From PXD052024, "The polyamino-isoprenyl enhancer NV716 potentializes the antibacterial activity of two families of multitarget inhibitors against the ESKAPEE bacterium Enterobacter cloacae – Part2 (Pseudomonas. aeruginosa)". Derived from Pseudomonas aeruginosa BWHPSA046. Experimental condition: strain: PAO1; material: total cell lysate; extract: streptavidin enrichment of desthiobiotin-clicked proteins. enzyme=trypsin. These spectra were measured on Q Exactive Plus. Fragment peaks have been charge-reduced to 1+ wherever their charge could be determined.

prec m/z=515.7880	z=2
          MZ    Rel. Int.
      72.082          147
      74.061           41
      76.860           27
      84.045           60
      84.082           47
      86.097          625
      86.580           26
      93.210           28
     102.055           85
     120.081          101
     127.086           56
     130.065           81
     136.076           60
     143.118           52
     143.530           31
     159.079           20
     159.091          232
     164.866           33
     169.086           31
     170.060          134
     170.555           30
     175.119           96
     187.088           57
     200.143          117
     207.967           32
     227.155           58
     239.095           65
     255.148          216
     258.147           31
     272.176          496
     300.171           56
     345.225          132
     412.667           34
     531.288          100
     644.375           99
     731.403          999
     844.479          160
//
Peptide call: WLSLADLGR
Estimated confidence: 99%
Molecular formula: C47H75N13O13; Theoretical neutral mass: 1029.5607 Da; Error: +0.7 ppm; Matched intensity: 64%; Backbone bonds with an ion: 6 of 8; Observed mass: 1029.561 Da; Stretches of unproven order: A5-D6, L7-G8
Interpreted peaks: 175.12 (y1 +R); 345.23 (y3 +LG); 531.29 (y5 +AD); 644.38 (y6 +L); 731.40 (y7 +S); 844.48 (y8 +L); 300.17 (b2 +WL); 272.18 (a2); 86.10 (imm. L/I); 159.09 (imm. W)